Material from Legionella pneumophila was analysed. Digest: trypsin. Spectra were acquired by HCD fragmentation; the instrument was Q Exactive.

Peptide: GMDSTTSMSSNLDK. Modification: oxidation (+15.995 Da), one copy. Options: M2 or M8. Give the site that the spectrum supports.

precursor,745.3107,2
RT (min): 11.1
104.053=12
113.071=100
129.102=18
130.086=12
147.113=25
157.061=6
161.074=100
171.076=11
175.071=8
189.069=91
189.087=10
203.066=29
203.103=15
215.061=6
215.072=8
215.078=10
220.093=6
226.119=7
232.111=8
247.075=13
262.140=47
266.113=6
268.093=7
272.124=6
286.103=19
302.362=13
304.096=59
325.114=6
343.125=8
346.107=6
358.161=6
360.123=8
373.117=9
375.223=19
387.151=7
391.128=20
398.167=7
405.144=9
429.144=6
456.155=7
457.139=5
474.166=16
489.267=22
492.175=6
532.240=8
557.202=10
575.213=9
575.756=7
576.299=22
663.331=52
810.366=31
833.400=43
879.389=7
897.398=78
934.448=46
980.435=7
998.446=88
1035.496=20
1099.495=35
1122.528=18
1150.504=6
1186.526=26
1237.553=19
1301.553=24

What is seen for b2 at 189.069, y8 at 897.398 and y9 at 998.446 fits M8 and does not fit M2. The modification resides on M8; written in full, GMDSTTSM[+15.9949]SSNLDK.

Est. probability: 0.99
Assignments: 161.07 a2, 189.07 b2, 998.45 y9, 897.40 y8, 304.10 b3, 663.33 y6, 262.14 y2, 934.45 y9-CH4SO, 833.40 y8-CH4SO, 1099.50 y10, 810.37 y7, 203.07 int DS, 1186.53 y11, 147.11 y1, 1301.55 y12, 489.27 y4, 576.30 y5, 1035.50 y10-CH4SO, 391.13 b4, 1237.55 y12-CH4SO, 375.22 y3, 129.10 y1-H2O, 1122.53 y11-CH4SO, 474.17 b5-H2O, 203.10 int TT, 247.08 int MD, 104.05 Imm-M, 130.09 y1-NH3, 171.08 int ST-H2O, 189.09 int ST, 575.21 b6-H2O, 373.12 b4-H2O, 175.07 int SS, 980.44 y9-H2O, 879.39 y8-H2O, 492.18 b5, 157.06 int SS-H2O